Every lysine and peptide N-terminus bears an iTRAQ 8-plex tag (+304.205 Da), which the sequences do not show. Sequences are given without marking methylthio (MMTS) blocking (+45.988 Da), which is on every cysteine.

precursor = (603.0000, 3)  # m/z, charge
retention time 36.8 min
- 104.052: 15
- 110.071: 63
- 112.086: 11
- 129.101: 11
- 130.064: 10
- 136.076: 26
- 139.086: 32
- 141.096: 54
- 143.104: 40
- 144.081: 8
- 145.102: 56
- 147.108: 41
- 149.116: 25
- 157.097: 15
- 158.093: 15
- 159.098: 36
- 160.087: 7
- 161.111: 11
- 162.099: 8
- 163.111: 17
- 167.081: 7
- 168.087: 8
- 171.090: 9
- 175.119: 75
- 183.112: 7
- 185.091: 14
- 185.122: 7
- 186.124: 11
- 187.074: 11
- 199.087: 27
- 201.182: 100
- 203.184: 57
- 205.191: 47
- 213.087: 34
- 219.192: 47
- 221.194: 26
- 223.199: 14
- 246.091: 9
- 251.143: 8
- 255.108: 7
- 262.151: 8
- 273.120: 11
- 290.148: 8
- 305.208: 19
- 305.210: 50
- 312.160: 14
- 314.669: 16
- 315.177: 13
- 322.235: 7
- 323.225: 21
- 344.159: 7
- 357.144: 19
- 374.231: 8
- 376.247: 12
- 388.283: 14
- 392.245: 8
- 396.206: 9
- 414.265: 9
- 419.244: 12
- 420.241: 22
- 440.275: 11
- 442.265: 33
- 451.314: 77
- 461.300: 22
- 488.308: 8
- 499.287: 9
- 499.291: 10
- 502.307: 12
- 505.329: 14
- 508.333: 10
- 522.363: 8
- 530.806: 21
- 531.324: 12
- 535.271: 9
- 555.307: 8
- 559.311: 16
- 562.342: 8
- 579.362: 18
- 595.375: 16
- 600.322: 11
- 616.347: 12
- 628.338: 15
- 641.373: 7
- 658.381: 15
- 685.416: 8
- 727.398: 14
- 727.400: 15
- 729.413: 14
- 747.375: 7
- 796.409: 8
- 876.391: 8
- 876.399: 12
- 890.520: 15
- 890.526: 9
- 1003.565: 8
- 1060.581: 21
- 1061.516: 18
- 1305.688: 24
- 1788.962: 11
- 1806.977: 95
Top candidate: DRVALSNMNVIDR
Match confidence: high
Other possibilities: none in contention
Chemical formula: C68[13C]7H131N24[15N]O24S | Error: +3.2 ppm | Share of listed intensity explained: 19% | Backbone bonds with an ion: 6 of 12 | Measured neutral mass: 1805.978 Da
Annotated peaks: M immonium (104.052); R-NH3 immonium (112.086); y1-NH3 (158.093); y1 (175.119); y2-NH3 (273.120); y2 (290.148); a1 (392.245); b1 (420.241); y4 (502.307); b7 2+ (530.806); b2-NH3 (559.311); y5 (616.347); b3-NH3 (658.381); b4-NH3 (729.413); y6 (747.375); b9 (1305.688); precursor (1806.977)

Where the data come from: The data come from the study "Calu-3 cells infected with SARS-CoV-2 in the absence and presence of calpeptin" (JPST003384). Sample species: Homo sapiens. Sample details: strain: Calu-3; material: cells. Cleaved with trypsin. The mass spectrometer was TripleTOF 5600.